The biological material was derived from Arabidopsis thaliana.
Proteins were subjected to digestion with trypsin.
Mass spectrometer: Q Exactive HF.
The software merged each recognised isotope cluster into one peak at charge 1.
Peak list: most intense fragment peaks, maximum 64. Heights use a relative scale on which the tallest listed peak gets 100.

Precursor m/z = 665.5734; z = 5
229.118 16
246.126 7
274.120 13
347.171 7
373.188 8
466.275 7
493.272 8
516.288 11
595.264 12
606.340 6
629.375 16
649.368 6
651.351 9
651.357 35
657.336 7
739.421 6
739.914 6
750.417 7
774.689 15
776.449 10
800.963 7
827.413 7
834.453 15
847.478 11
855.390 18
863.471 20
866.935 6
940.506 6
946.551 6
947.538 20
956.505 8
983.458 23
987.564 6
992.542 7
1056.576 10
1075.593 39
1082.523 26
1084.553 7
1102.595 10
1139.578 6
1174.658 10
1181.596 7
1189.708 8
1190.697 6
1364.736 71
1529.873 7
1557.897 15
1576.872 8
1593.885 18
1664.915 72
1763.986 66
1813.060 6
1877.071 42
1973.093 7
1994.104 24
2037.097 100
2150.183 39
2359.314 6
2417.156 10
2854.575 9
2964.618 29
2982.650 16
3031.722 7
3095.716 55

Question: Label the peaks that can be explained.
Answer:
ion	m/z
y5+	651.357
y10+	1189.708
y13+	1593.885
y14+	1664.915
y15+	1763.986
y16+	1877.071
y17+	2037.097
y18+	2150.183
y19+++	750.417
y24+	2854.575
y25+	2982.650
y26+	3095.716
b2+	229.118
b7+	834.453
b8+	947.538
b9+	1075.593
b10+	1174.658
y13-CH4SO+	1529.873
y16-CH4SO+	1813.060
y17-CH4SO+	1973.093
y20-H2O+	2359.314
y25-H2O+	2964.618
y26-CH4SO+	3031.722
int. LC[+57.0215]-CO	246.126
int. LC[+57.0215]	274.120
int. VLC[+57.0215]	373.188

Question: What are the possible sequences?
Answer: DIIQNHLLQVLC[+57.0215]LVAM[+15.9949]EKPISLKPEHIR - 98%

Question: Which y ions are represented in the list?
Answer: y5, y10, y13, y14, y15, y16, y17, y18, y19, y24, y25 and y26.

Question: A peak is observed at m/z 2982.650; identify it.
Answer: m/z 2982.650: y25+, the last 25 residues (QNHLLQVLCLVAMEKPISLKPEHIR), charge 1+.

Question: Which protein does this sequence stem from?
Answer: Glucose-6-phosphate 1-dehydrogenase 5, cytoplasmic (G6PD5, Q9LK23), residues 270 to 297; number of other genes with the same peptide: 3.

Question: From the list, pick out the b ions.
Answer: b2, b7, b8, b9 and b10.